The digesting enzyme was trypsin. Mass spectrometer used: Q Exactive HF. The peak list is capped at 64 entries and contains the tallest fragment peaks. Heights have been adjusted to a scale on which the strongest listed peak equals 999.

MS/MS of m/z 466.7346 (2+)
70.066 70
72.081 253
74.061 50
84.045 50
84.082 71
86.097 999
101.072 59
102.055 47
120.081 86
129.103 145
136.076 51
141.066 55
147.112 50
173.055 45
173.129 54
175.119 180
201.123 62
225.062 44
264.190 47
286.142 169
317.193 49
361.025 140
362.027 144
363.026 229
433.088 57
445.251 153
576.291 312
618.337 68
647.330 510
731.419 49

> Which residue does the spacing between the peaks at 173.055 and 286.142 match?
For a gap of 113.087, the match is leucine or isoleucine (L/I), with residue mass 113.084.

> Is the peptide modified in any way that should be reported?
No, none.

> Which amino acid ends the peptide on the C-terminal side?
Residue: arginine (R).

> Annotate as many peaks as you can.
84.05,Q-NH3 immonium
86.10,L/I immonium
101.07,Q immonium
173.06,b2+
175.12,y1+
286.14,b3+
317.19,y3+
445.25,y4+
576.29,y5+
647.33,y6+

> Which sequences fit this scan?
DGLAMQAAR
Match probability: 99%

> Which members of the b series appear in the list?
b2 and b3.

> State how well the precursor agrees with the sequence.
Expected m/z 466.7346; deviation +0.1 ppm.

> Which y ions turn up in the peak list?
y1, y3, y4, y5 and y6.

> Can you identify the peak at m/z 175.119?
At m/z 175.119 the ion is y1+, which denotes the last residue (R), charge 1+.